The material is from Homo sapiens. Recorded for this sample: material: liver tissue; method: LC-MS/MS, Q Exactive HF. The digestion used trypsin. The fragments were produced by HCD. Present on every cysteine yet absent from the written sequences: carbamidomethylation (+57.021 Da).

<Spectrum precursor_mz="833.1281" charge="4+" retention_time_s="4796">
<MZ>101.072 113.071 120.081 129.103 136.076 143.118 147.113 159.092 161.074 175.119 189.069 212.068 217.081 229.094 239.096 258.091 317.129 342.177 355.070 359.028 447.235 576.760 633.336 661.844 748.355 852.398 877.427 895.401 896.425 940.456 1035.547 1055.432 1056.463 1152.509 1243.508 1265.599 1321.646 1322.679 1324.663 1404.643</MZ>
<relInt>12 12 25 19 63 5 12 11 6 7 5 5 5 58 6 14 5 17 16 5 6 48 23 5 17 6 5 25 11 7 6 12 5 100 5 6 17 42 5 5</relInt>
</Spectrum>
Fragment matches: y1 +R = 175.12, y4 +NSA = 447.24, y6 +SV = 633.34, y7 +D = 748.36, y10 +PCF = 1152.51, y10^2 = 576.76, y11 +I = 1265.60, b2 +GM = 189.07, b3 +Q = 317.13, b8 = 852.40, y8-H2O = 877.43, b13-H2O = 1404.64, a2 = 161.07, int(TD) = 217.08, int(PC) = 258.09, imm(Q) = 101.07, imm(F) = 120.08, imm(Y) = 136.08
Hits: {"GMQELGVHPDQETYTDYVIPCFDSVNSAR isolated at M+1": "90%"}
Modified residues: only the fixed ones
Calculated monoisotopic mass: 3327.4812 Da
Matched intensity: 54%
Bonds covered: 9 of 28
From protein: Leucine-rich PPR motif-containing protein, mitochondrial (LRPPRC, P42704)
Location: 464-492
Species: Homo sapiens
Precursor neutral mass: 3328.483 Da (M+1 peak)
Stretches of unproven order: G1-M2, E4-H8, P9-V18, P20-F22, S24-V25, N26-A28